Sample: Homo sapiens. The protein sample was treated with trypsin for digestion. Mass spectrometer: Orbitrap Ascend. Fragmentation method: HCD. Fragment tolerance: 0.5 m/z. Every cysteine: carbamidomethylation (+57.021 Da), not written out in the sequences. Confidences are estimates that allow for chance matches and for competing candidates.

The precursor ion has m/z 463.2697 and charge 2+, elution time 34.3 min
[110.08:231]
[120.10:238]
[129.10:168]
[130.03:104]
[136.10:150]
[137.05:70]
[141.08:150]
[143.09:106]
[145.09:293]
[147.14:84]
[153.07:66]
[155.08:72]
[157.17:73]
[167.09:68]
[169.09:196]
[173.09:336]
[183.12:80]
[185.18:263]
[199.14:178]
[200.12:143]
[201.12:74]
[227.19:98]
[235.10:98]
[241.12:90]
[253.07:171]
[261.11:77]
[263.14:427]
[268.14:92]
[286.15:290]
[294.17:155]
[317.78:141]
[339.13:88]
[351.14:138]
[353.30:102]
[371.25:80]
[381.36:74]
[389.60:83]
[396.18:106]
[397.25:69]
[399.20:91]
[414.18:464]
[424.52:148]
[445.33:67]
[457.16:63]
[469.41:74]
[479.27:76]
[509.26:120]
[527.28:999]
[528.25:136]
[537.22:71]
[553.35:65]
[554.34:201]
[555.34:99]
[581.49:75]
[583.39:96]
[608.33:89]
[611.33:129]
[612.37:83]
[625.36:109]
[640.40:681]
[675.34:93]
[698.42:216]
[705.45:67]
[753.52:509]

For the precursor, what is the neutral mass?
Evaluating 2 × (m/z − 1.00728) gives 924.525 Da.

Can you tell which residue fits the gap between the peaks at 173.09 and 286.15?
Observed difference: 113.06. Matching residue: leucine or isoleucine (L/I). Residue mass: 113.08.

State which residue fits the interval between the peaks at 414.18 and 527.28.
Taking the difference yields 113.10, in agreement with leucine or isoleucine (L/I), residue mass 113.08.

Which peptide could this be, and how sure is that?
TALILGGDR(+10)
Estimated confidence: 0.99

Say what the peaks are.
a2+ at 145.09, b2-H2O+ at 155.08, y1-H2O+ at 167.09, b2+ at 173.09, y1+ at 185.18, b3-H2O+ at 268.14, b3+ at 286.15, y3-H2O+ at 339.13, a4+ at 371.25, b4-H2O+ at 381.36, y4-H2O+ at 396.18, b4+ at 399.20, y4+ at 414.18, y5-H2O+ at 509.26, y5+ at 527.28, y5+ isotope at 528.25, b7-H2O+ at 608.33, y6+ at 640.40, y7+ at 753.52

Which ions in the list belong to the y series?
y1, y4, y5, y6 and y7.

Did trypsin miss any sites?
There are none.